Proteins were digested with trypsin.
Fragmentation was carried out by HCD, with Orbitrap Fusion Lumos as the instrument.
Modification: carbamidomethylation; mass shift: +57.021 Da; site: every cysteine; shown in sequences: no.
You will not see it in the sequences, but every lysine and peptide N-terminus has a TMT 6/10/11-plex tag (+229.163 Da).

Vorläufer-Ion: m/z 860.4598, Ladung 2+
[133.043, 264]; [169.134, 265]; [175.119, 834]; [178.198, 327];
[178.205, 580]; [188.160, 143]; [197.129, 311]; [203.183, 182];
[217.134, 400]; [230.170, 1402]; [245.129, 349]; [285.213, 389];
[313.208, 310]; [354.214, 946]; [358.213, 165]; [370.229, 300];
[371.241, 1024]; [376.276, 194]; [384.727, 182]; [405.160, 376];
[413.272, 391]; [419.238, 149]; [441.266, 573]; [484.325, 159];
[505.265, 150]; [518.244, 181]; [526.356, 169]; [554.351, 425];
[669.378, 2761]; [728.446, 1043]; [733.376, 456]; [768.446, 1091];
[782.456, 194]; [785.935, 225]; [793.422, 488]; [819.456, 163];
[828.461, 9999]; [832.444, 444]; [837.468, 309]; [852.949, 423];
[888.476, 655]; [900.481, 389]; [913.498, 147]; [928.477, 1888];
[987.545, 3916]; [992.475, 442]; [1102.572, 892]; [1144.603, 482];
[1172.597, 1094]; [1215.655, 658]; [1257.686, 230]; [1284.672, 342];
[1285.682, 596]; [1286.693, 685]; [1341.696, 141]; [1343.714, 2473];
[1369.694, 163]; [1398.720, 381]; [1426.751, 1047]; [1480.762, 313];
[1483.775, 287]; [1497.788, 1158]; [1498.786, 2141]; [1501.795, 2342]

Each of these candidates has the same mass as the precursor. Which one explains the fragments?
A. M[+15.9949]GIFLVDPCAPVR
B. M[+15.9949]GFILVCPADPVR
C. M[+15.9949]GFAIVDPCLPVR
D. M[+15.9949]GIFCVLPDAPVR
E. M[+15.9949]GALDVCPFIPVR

It's E: M[+15.9949]GALDVCPFIPVR.

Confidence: 0.99
Peak labels: parent-CH4SO++ at 828.461; y8 at 987.545; b5-CH4SO at 669.378; y12 at 1343.714; b7-CH4SO at 928.477; tag ion at 230.170; b9-CH4SO at 1172.597; b6-CH4SO at 768.446; y6 at 728.446; y3 at 371.241; y3-NH3 at 354.214; y9 at 1102.572; y1 at 175.119; y11 at 1286.693; y10 at 1215.655; y7 at 888.476; b10-CH4SO at 1285.682; b3-CH4SO at 441.266; b5 at 733.376; b6 at 832.444; b7 at 992.475; b4-CH4SO at 554.351; internal CPF at 405.160; b2-CH4SO at 370.229; imm C(cam) at 133.043; internal CPFI at 518.244; internal PFI at 358.213; y4 at 484.325; b3 at 505.265